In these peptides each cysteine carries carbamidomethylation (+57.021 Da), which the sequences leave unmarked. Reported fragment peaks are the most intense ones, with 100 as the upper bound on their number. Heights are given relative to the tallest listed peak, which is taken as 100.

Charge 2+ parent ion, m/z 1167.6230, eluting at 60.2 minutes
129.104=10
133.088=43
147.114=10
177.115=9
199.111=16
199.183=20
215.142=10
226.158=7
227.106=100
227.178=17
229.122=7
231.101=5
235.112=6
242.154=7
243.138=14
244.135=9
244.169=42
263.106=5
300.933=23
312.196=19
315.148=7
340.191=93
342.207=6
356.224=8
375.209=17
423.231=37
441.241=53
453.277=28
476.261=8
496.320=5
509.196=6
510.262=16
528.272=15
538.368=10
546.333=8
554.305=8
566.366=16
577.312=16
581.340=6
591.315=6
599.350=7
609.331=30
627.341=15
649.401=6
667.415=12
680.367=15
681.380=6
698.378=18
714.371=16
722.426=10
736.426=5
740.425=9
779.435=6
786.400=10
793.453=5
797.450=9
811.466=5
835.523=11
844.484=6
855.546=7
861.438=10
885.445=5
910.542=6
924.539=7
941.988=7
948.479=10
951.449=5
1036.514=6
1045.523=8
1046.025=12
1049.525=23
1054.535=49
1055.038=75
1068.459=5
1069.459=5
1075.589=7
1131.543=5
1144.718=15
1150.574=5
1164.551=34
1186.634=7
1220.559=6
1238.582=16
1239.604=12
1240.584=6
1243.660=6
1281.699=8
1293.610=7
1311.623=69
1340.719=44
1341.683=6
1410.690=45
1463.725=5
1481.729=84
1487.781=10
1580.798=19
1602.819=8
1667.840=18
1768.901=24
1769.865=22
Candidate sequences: {"LLPEITSVAVFDTSFHTTMPK": 0.99}
Elemental formula: C107H168N24O32S; Monoisotopic mass: 2333.1977 Da; Error: +14.4 ppm; Bonds covered: 18 of 20; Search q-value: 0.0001; Measured neutral mass: 2333.231 Da; Order not fixed by the main ion series: P3-E4
Peak assignments:
y1-H2O 129.104
y1 147.114
a2 199.183
y2-H2O 226.158
b2 227.178
y2 244.169
int(LPE) 340.191
y3 375.209
int(PEIT) 441.241
b4 453.277
y4 476.261
int(PEITS) 528.272
a5 538.368
b5 566.366
y5 577.312
int(PEITSV) 627.341
b6-H2O 649.401
b6 667.415
y6 714.371
b7-H2O 736.426
y7 861.438
y8 948.479
y19-H2O++ 1045.523
y19-H2O++ isotope 1046.025
y9 1049.525
y19++ 1054.535
y19++ isotope 1055.038
y10 1164.551
y11-H2O 1293.610
y11 1311.623
y12 1410.690
y13-H2O 1463.725
y13 1481.729
y14 1580.798
y15 1667.840
y16 1768.901

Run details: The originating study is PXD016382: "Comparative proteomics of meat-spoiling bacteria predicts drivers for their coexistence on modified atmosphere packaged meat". The peptides come from proteins digested with trypsin. Setup: Q Exactive HF-X, HCD.